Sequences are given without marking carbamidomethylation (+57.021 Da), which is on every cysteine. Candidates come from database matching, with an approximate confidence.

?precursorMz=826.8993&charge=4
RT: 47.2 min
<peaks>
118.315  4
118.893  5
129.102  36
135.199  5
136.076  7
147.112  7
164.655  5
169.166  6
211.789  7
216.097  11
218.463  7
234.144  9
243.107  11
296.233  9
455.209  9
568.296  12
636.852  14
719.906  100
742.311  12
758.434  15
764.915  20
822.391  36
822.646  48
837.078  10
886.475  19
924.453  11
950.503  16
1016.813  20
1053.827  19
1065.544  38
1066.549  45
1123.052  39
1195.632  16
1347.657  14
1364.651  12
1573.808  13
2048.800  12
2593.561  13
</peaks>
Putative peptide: KQGEDNSTAQDTEELEKEIREDLPVNTSK with an M+1 precursor
Match probability: 0.90
PTMs: none; Monoisotopic mass: 3302.5750 Da; Share of listed intensity explained: 43%; Protein's organism: Homo sapiens; Observed mass: 3303.568 Da (M+1 peak); Order not fixed by the main ion series: K1-Q10, T12-E13, E14-E16, K17-D22, L23-T27
Fragment matches: {"147.112": "y1", "234.144": "y2", "758.434": "y7", "764.915": "y13 2+", "950.503": "y16 2+", "1065.544": "y18 2+", "1123.052": "y19 2+", "129.102": "y1-H2O", "1364.651": "y24-H2O 2+", "742.311": "b7-NH3", "822.391": "precursor-NH3 4+", "455.209": "int(EDLP)", "822.646": "precursor-NH3 4+ isotope"}

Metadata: The sample is from Homo sapiens. Proteins were subjected to digestion with trypsin. Method used for fragmentation: HCD.